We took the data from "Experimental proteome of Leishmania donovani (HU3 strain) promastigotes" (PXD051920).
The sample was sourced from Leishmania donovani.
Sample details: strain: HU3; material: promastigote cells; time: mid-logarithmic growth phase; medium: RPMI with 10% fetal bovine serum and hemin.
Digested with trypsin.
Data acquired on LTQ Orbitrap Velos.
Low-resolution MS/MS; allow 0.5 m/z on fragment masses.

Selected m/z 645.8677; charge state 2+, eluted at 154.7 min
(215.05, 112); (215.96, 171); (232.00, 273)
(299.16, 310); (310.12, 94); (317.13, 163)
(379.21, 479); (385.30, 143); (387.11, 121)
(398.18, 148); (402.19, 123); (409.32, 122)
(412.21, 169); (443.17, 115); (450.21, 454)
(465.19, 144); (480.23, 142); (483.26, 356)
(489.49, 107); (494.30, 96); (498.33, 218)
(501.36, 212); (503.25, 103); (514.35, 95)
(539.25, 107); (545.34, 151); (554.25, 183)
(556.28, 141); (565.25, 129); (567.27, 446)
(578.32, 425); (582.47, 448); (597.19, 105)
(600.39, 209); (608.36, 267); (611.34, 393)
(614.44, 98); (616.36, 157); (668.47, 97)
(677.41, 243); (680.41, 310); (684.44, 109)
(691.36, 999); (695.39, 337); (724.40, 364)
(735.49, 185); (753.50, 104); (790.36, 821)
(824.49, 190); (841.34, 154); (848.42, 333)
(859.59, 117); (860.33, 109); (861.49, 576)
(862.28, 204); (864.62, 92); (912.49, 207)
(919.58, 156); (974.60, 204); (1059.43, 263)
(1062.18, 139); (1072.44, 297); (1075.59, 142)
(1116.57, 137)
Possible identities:
1) TNTLAVLQAFGR 0.99
Mods: none
Formula: C57H95N17O17
Intensity explained: 51%
Cleavages seen: 10 of 11
Observed mass: 1289.721 Da
Assigned peaks:
(215.05, 112) <y2-17>; (215.96, 171) <b2>; (232.00, 273) <y2>
(299.16, 310) <b3-18>; (310.12, 94) <unassigned>; (317.13, 163) <b3>
(379.21, 479) <y3>; (385.30, 143) <unassigned>; (387.11, 121) <unassigned>
(398.18, 148) <unassigned>; (402.19, 123) <a4>; (409.32, 122) <unassigned>
(412.21, 169) <b4-18>; (443.17, 115) <unassigned>; (450.21, 454) <y4>
(465.19, 144) <unassigned>; (480.23, 142) <unassigned>; (483.26, 356) <b5-18>
(489.49, 107) <unassigned>; (494.30, 96) <unassigned>; (498.33, 218) <unassigned>
(501.36, 212) <b5>; (503.25, 103) <unassigned>; (514.35, 95) <unassigned>
(539.25, 107) <unassigned>; (545.34, 151) <unassigned>; (554.25, 183) <unassigned>
(556.28, 141) <unassigned>; (565.25, 129) <unassigned>; (567.27, 446) <unassigned>
(578.32, 425) <y5>; (582.47, 448) <unassigned>; (597.19, 105) <unassigned>
(600.39, 209) <b6>; (608.36, 267) <unassigned>; (611.34, 393) <unassigned>
(614.44, 98) <unassigned>; (616.36, 157) <unassigned>; (668.47, 97) <unassigned>
(677.41, 243) <unassigned>; (680.41, 310) <unassigned>; (684.44, 109) <unassigned>
(691.36, 999) <y6>; (695.39, 337) <b7-18>; (724.40, 364) <unassigned>
(735.49, 185) <unassigned>; (753.50, 104) <unassigned>; (790.36, 821) <y7>
(824.49, 190) <b8-17>; (841.34, 154) <b8>; (848.42, 333) <unassigned>
(859.59, 117) <unassigned>; (860.33, 109) <unassigned>; (861.49, 576) <y8>
(862.28, 204) <unassigned>; (864.62, 92) <unassigned>; (912.49, 207) <b9>
(919.58, 156) <unassigned>; (974.60, 204) <y9>; (1059.43, 263) <b10>
(1062.18, 139) <unassigned>; (1072.44, 297) <unassigned>; (1075.59, 142) <y10>
(1116.57, 137) <b11>